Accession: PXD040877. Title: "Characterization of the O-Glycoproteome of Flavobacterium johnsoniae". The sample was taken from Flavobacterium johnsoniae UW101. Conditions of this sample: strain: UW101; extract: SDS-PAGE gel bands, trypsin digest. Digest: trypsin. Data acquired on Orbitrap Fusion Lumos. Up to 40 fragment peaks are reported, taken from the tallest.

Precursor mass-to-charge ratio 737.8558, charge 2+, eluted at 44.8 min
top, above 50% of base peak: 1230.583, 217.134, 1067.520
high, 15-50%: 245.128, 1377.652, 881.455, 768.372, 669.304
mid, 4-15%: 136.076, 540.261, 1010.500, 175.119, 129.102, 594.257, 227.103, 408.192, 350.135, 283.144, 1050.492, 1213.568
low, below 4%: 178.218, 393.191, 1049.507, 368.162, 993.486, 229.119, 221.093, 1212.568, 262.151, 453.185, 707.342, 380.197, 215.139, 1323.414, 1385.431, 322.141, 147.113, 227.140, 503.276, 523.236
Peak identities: 175.119 [y1] | 262.151 [y2] | 393.191 [y3] | 540.261 [y4] | 669.304 [y5] | 768.372 [y6] | 881.455 [y7] | 1010.500 [y8] | 1067.520 [y9] | 1230.583 [y10] | 1377.652 [y11] | 245.128 [b2] | 408.192 [b3] | 594.257 [b5] | 707.342 [b6] | 1213.568 [b10] | 523.236 [y4-NH3] | 1049.507 [y9-H2O] | 1050.492 [y9-NH3] | 1212.568 [y10-H2O] | 217.134 [a2] | 380.197 [a3] | 221.093 [internal YG] | 229.119 [internal VE] | 350.135 [internal YGE] | 368.162 [internal FYG] | 136.076 [immonium Y]
Best match: PFYGELVEFMSR (prob. 99%)
Theoretical neutral mass: 1473.6962 Da | Intensity explained: 92% | Cleavages seen: 11 of 11 | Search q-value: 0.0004 | Protein's organism: Flavobacterium johnsoniae | Measured neutral mass: 1473.697 Da | Stretches of unproven order: none